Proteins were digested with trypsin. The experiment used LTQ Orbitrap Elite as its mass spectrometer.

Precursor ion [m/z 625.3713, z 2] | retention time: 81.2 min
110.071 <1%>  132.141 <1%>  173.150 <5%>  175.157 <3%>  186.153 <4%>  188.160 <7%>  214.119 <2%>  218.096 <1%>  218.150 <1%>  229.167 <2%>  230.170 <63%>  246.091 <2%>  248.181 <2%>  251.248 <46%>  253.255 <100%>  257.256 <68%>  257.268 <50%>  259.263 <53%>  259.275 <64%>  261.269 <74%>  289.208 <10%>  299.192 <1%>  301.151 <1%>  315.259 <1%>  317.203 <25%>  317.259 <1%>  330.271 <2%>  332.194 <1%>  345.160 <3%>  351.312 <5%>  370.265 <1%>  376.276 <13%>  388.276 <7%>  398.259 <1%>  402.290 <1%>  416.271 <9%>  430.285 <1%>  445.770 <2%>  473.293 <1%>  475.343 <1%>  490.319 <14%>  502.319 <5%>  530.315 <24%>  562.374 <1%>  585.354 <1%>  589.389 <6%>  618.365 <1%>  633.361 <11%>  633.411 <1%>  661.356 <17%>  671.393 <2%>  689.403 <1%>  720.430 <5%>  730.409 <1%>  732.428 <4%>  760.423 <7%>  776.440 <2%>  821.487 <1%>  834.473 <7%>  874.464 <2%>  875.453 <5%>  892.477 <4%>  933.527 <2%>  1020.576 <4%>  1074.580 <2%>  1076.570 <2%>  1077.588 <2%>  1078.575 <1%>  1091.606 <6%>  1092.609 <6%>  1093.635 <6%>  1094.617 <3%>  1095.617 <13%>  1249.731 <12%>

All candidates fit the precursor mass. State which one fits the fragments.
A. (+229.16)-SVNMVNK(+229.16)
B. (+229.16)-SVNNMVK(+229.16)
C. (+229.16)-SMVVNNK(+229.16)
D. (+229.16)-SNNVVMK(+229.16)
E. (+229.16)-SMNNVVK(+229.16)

A ((+229.16)-SVNMVNK(+229.16)).

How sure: 99%
Interpreted peaks:
ion	m/z
tag ion	230.170
a1	289.208
b1	317.203
y1	376.276
a2	388.276
b2-18	398.259
b2	416.271
y2-17	473.293
y2	490.319
a3	502.319
b3	530.315
y3	589.389
a4	633.361
b4	661.356
y4	720.430
a5	732.428
b5	760.423
y5	834.473
b6	874.464
precursor	1249.731